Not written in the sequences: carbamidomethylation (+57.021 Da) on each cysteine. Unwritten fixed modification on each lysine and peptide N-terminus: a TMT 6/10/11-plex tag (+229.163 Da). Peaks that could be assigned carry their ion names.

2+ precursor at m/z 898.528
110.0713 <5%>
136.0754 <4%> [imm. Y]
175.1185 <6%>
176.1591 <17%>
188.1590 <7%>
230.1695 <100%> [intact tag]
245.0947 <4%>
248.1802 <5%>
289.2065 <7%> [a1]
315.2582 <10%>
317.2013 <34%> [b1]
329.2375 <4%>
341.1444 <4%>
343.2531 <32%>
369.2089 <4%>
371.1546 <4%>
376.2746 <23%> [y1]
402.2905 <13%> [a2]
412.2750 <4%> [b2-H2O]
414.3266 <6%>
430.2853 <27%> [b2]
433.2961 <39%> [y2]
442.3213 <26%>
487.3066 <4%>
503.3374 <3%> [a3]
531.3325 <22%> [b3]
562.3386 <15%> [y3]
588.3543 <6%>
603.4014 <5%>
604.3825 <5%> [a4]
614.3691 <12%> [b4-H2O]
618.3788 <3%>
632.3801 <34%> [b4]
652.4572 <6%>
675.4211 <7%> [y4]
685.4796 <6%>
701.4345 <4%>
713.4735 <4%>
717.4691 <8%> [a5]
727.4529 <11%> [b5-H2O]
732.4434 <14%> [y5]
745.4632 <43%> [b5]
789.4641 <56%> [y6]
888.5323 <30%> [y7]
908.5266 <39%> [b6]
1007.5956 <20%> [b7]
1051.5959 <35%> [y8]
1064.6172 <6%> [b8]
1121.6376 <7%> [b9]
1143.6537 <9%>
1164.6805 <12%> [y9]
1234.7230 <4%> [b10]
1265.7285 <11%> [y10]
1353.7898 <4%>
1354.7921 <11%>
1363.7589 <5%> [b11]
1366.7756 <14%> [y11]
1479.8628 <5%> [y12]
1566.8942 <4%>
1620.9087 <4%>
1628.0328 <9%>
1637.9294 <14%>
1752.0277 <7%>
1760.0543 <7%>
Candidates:
* SITTLYVGGLEGK (prob. 0.99)
Modifications: only the fixed ones
Theoretical neutral mass: 1795.0497 Da
Explained intensity: 74%
Cleavages seen: 12 of 12
Precursor neutral mass: 1795.041 Da
Residues whose order the peaks leave open: none

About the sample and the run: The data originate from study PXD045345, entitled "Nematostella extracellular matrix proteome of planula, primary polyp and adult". Taxonomy: Nematostella vectensis. Recorded for this sample: material: decellularized mesoglea (extracellular matrix). Digestion enzyme: trypsin. The spectra were recorded on Q Exactive.